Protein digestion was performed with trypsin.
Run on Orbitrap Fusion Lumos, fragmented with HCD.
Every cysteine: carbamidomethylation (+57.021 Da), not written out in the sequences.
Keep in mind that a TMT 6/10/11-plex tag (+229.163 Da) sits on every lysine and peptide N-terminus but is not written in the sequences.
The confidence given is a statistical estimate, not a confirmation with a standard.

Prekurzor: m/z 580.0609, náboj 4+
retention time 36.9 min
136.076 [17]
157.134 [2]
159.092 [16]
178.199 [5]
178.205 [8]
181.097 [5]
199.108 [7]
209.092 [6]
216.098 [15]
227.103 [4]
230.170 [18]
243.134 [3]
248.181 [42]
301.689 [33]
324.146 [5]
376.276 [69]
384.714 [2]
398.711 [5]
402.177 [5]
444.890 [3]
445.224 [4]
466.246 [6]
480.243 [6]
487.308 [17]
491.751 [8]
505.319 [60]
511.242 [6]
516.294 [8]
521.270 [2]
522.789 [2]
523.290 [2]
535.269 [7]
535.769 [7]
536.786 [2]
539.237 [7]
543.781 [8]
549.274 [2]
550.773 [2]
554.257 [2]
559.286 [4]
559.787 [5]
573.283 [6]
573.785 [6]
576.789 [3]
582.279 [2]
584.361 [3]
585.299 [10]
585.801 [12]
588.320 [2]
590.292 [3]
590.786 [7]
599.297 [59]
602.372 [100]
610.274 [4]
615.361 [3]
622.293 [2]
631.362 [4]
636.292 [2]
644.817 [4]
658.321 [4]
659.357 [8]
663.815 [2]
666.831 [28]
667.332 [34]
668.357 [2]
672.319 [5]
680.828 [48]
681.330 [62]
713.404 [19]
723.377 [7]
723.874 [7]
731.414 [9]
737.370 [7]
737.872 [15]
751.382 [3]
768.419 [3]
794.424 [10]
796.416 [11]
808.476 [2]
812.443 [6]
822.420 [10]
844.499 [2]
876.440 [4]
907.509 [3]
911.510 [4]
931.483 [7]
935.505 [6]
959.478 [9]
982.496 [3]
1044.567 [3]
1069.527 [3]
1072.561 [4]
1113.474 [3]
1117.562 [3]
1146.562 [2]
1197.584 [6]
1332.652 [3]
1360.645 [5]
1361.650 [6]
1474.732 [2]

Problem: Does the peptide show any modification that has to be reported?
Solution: Negative.

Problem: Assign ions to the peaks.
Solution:
y3 602.37
y1 376.28
b9++ 13C 681.33
y2 505.32
b8++ 599.30
b9++ 680.83
y3++ 301.69
y4-H2O 713.40
cleaved tag 230.17
y2-H2O 487.31
imm(Y) 136.08
imm(W) 159.09
y4 731.41
b8-NH3++ 590.79
b10++ 737.37
b7++ 13C 535.77
b7++ 535.27
int. EP-CO 199.11
b8 1197.58
b9 13C 1361.65
int. EP-H2O 209.09
b9-NH3++ 672.32
int. WH 324.15
b9 1360.65
int. EP 227.10
int. IE 243.13
y3-H2O 584.36
b7 1069.53
a9 1332.65
b8-H2O++ 590.29
y5 844.50

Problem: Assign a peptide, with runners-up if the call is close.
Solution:
1. TNWHATEQYIIEPEK (99%)